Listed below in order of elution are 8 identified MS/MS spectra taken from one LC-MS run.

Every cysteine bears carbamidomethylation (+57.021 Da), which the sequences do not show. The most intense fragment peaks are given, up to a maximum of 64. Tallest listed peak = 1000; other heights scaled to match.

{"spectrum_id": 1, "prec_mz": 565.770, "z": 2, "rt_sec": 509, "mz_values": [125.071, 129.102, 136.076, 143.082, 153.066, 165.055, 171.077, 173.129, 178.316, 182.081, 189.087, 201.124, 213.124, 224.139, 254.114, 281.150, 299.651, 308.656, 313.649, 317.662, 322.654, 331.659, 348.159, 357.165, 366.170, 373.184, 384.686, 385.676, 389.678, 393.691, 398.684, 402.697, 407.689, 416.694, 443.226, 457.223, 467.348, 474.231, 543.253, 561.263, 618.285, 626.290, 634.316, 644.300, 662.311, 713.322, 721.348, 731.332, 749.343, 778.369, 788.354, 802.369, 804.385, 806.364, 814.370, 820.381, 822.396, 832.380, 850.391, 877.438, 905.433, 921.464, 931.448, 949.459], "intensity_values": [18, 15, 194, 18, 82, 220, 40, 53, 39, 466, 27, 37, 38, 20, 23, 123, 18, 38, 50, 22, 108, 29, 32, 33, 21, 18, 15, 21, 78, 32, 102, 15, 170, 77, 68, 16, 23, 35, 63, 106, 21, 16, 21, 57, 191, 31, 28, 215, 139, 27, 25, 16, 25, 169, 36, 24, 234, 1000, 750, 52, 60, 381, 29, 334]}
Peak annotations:
832.380  b(8)-H2O
850.391  b(8)
182.081  y(1)
921.464  a(9)
949.459  b(9)
822.396  a(8)
731.332  b(7)-H2O
136.076  imm. Y
662.311  b(6)
749.343  b(7)
281.150  y(2)
322.654  b(6)-H2O++
561.263  b(5)
416.694  b(8)-H2O++
543.253  b(5)-H2O
644.300  b(6)-H2O
173.129  int(TV-CO)
171.077  int(TS-H2O)
201.124  int(TV)
474.231  b(4)
931.448  b(9)-H2O
331.659  b(6)++
721.348  a(7)
189.087  int(TS)
366.170  b(7)-H2O++
634.316  a(6)
373.184  b(3)
Possible identities:
1) TRDTSTSTVY [0.99]
Calculated mass: 1129.5251 Da | Intensity explained: 74% | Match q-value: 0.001 | Protein match: Immunoglobulin heavy variable 1-46 (IGHV1-46, P01743) | Taxon: Homo sapiens | Measured neutral mass: 1129.525 Da | Cleavage: one end was not made by the enzyme | Residues the ladder does not order: T1-D3

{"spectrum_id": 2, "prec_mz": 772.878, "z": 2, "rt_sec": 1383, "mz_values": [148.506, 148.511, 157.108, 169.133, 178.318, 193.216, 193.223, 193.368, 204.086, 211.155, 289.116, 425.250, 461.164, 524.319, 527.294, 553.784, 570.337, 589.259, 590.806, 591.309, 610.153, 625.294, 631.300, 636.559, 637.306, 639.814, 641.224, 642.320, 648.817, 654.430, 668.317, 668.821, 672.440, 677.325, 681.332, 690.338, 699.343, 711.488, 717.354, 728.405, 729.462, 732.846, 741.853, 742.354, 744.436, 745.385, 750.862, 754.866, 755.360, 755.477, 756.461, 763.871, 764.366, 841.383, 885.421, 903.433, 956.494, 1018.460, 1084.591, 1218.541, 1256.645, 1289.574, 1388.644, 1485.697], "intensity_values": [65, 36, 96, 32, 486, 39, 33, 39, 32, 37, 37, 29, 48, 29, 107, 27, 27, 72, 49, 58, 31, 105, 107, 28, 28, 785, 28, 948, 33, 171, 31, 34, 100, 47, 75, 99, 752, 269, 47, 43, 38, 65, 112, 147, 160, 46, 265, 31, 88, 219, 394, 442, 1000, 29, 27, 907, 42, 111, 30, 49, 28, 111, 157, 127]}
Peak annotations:
764.366  precursor-NH3++
642.320  b(6)
903.433  y(7)
639.814  b(11)++
699.343  y(6)-H2O
763.871  precursor-H2O++
1388.644  y(12)
1289.574  y(11)
1018.460  y(8)
527.294  b(5)
631.300  b(11)-NH3++
625.294  b(6)-NH3
690.338  b(12)++
681.332  b(12)-H2O++
589.259  y(5)
1218.541  y(10)
461.164  y(4)
717.354  y(6)
956.494  b(8)
1084.591  b(9)
885.421  y(7)-H2O
Possible identities:
1) RVAAEDWKKGDTF with a sodium ion in place of a proton (+21.982 Da) (unlocalised) [0.90]
Protein match: Immunoglobulin heavy constant alpha 1 (IGHA1, P01876) | Taxon: Homo sapiens | Measured neutral mass: 1543.741 Da

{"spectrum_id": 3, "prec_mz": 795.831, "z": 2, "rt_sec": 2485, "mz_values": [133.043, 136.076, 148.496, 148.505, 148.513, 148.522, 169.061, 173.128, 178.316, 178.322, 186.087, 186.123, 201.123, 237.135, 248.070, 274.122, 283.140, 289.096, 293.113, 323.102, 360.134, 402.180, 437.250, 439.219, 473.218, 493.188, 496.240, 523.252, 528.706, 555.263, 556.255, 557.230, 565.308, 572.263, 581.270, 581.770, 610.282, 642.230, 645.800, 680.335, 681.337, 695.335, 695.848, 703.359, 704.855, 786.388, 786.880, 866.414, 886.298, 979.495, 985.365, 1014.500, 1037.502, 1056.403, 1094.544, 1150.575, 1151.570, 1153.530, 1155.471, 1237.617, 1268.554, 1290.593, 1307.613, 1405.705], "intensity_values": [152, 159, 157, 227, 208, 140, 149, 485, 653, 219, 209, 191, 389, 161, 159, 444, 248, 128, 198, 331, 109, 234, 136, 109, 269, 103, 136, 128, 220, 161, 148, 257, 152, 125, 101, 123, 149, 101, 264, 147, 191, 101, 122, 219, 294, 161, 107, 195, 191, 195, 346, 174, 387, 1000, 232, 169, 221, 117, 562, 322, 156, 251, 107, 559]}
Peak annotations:
1056.403  b(9)
1155.471  b(10)
985.365  b(8)
323.102  y(3)
528.706  b(9)++
886.298  b(7)
248.070  a(2)
1268.554  b(11)
133.043  imm. C(cam)
493.188  b(8)++
642.230  b(5)
Possible identities:
1) DCTHQEDVAVICSG [0.90]
Calculated mass: 1589.6450 Da | Intensity explained: 23% | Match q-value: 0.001 | Protein match: CD5 antigen-like (CD5L, O43866) | Taxon: Homo sapiens | Measured neutral mass: 1589.647 Da | Cleavage: one end was not made by the enzyme | Residues the ladder does not order: D1-Q5, E6-D7, C12-G14

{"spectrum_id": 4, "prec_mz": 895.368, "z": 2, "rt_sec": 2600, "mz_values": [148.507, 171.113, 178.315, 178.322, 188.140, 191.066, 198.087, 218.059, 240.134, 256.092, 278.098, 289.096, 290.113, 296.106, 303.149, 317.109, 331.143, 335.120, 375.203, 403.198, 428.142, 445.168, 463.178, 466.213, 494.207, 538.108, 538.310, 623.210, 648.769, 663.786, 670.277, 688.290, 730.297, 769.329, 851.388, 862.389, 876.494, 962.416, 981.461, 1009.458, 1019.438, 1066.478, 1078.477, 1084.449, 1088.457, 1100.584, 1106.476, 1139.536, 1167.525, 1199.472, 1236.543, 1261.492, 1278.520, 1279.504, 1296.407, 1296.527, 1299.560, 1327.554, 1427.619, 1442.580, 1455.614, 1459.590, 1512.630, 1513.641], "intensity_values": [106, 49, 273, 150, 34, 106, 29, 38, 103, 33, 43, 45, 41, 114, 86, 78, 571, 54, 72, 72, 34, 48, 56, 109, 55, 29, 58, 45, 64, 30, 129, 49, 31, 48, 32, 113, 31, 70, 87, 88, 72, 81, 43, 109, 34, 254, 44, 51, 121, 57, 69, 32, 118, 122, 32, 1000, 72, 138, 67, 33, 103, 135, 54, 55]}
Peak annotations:
1296.527  y(12)
331.143  b(3)
1327.554  b(11)
1459.590  y(13)
1279.504  y(12)-NH3
1167.525  b(10)
1278.520  y(12)-H2O
862.389  b(7)
1084.449  y(10)
466.213  a(4)
191.066  y(2)
1455.614  b(12)
1009.458  b(8)
981.461  a(8)
303.149  a(3)
1066.478  b(9)
317.109  y(4)-H2O
1299.560  a(11)
1427.619  a(12)
648.769  y(12)++
1199.472  y(11)
463.178  y(5)
1513.641  b(13) isotope
494.207  b(4)
1512.630  b(13)
335.120  y(4)
1139.536  a(10)
171.113  b(2)
445.168  y(5)-H2O
289.096  int(CQ)
623.210  y(6)
278.098  y(3)
218.059  int(GC)
730.297  y(13)++
Possible identities:
1) LGCYPDRFGTCQGSGD [0.99]
Calculated mass: 1788.7196 Da | Intensity explained: 65% | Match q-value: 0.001 | Protein match: IgGFc-binding protein (FCGBP, Q9Y6R7) | Taxon: Homo sapiens | Measured neutral mass: 1788.721 Da | Cleavage: one end was not made by the enzyme | Residues the ladder does not order: L1-G2, G15-D16

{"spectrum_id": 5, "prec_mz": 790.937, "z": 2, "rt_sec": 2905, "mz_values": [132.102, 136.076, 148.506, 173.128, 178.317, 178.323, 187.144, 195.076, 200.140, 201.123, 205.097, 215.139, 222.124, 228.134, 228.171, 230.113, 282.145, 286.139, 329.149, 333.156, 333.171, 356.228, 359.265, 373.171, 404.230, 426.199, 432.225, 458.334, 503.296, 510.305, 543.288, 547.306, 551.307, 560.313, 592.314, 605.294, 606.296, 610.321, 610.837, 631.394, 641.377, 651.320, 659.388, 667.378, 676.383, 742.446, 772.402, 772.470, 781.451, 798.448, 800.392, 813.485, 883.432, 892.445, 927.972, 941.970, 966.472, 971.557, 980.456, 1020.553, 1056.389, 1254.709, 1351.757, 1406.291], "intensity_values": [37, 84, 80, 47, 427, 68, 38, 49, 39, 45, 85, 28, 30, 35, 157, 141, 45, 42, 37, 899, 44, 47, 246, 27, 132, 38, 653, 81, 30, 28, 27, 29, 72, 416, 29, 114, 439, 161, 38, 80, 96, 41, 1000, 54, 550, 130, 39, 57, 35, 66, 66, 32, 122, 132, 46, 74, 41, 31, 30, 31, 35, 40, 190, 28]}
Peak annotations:
676.383  y(14)++
1351.757  y(14)
610.321  b(6)
230.113  b(2)
742.446  y(7)
667.378  y(14)-H2O++
1254.709  y(13)
132.102  y(1)
813.485  y(8)
971.557  y(10)
592.314  b(6)-H2O
215.139  y(2)-H2O
Possible identities:
1) TQPPSVSAAPGQKVTI [0.90]
Calculated mass: 1579.8570 Da | Intensity explained: 18% | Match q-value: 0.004 | Protein match: Immunoglobulin lambda variable 1-51 (IGLV1-51, P01701) | Taxon: Homo sapiens | Measured neutral mass: 1579.859 Da | Cleavage: one end was not made by the enzyme | Residues the ladder does not order: T1-Q2, P4-V6, S7-A8, P10-T15

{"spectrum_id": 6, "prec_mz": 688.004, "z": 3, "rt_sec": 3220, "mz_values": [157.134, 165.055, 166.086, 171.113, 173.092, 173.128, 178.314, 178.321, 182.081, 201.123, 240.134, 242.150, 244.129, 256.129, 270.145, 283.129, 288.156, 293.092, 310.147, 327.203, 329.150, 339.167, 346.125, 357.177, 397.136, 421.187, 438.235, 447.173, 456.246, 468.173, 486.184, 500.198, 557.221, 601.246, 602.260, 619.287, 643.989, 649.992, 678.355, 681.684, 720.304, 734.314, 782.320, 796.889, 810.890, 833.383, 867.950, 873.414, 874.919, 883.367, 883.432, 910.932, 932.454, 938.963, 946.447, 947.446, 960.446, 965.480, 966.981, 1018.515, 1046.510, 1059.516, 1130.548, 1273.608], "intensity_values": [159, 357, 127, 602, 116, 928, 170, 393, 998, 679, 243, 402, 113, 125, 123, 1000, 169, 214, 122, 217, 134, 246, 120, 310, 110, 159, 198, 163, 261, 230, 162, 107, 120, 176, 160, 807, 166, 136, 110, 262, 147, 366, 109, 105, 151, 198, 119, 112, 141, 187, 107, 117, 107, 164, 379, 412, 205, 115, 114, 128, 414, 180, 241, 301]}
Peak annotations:
619.287  y(5)
171.113  b(2)
242.150  b(3)
946.447  y(17)++
734.314  y(6)
1130.548  b(11)
327.203  int(PTK)
293.092  y(2)
833.383  y(7)
602.260  y(5)-NH3
421.187  y(3)
310.147  y(5)++
910.932  y(16)++
965.480  b(18)++
244.129  int(AAT)
873.414  b(9)
678.355  y(12)-H2O++
932.454  y(8)
Possible identities:
1) AVAATDCIAKEVVDPTKCN [0.99]
Calculated mass: 2060.9871 Da | Intensity explained: 28% | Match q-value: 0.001 | Protein match: Alpha-2-HS-glycoprotein (AHSG, P12763) | Taxon: Bos taurus | Measured neutral mass: 2060.990 Da | Cleavage: one end was not made by the enzyme | Residues the ladder does not order: A1-V2, A4-A9, K10-E11, P15-T16

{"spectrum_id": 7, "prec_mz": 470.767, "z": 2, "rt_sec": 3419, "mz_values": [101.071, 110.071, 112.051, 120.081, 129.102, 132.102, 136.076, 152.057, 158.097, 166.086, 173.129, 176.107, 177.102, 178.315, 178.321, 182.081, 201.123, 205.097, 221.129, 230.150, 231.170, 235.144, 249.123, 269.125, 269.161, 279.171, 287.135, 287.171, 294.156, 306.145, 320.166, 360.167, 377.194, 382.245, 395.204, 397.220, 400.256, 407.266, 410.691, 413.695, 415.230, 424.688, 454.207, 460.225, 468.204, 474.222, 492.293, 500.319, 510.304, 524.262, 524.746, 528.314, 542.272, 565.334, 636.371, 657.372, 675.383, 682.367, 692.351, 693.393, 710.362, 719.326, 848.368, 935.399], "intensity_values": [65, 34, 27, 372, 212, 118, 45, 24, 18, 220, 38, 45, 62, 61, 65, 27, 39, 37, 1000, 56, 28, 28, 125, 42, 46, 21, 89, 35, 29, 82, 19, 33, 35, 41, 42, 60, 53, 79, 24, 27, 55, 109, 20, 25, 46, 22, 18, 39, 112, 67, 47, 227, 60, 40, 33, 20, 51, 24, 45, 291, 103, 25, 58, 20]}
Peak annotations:
120.081  imm. F
129.102  a(2)
132.102  y(1)
710.362  b(7)
524.262  b(5)-H2O
542.272  b(5)
692.351  b(7)-H2O
395.204  b(4)
377.194  b(4)-H2O
110.071  imm. H
294.156  b(3)
231.170  y(2)
682.367  a(7)
320.166  b(6)++
Possible identities:
1) GVHTFPAVL [0.95]
Calculated mass: 939.5178 Da | Intensity explained: 23% | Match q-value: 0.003 | Measured neutral mass: 939.519 Da | Cleavage: one end was not made by the enzyme | Residues the ladder does not order: G1-H3

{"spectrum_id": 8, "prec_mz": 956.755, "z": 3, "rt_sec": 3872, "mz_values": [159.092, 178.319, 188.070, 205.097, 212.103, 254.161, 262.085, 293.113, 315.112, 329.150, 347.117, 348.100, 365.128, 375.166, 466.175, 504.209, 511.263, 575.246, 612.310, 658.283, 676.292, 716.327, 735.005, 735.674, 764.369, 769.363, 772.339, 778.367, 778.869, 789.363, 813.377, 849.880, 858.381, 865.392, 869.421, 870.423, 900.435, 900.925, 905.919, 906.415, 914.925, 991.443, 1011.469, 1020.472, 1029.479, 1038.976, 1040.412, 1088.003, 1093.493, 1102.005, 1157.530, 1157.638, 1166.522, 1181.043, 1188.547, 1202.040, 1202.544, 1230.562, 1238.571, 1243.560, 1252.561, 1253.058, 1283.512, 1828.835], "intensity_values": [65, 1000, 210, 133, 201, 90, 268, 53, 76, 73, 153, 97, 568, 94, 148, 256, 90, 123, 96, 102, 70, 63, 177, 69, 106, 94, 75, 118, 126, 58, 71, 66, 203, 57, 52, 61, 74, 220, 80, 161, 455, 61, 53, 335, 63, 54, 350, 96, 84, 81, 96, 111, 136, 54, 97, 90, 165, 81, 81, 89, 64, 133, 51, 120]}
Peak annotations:
365.128  y(2)
914.925  b(16)++
1040.412  y(8)
1020.472  b(18)++
262.085  int(TC)
504.209  int(PNYE)
858.381  b(15)++
212.103  int(PN)
1202.544  b(21)++ isotope
906.415  b(16)-NH3++
347.117  y(2)-H2O
466.175  y(3)
1166.522  b(20)++
205.097  y(1)
1253.058  b(22)++ isotope
778.869  b(14)++ isotope
575.246  int(PNYEA)
1828.835  b(16)
778.367  b(14)++
1157.530  b(9)
612.310  b(5)
375.166  int(PNY)
769.363  b(14)-H2O++
511.263  b(4)
1202.040  b(21)++
254.161  b(2)
1243.560  b(22)-H2O++
1093.493  b(19)-NH3++
1102.005  b(19)++
905.919  b(16)-H2O++
772.339  b(6)
900.435  b(7)
676.292  int(PNYEAT)
159.092  imm. W
1252.561  b(22)++
1029.479  b(8)
293.113  int(YE)
1011.469  b(8)-H2O
Possible identities:
1) RPQETCKEQGGQGVCLPNYEATCW [0.99]
Calculated mass: 2867.2425 Da | Intensity explained: 64% | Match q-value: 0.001 | Protein match: IgGFc-binding protein (FCGBP, Q9Y6R7) | Taxon: Homo sapiens | Measured neutral mass: 2867.243 Da | Cleavage: one end was not made by the enzyme | Residues the ladder does not order: R1-P2, Q3-E4, G10-V14, P17-N18

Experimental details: The origin of the sample is Homo sapiens. Sample details: method: Orbitrap Fusion Lumos, chymotrypsin digest, EThcD. Enzymatic digestion was performed using chymotrypsin. Fragmentation method: HCD.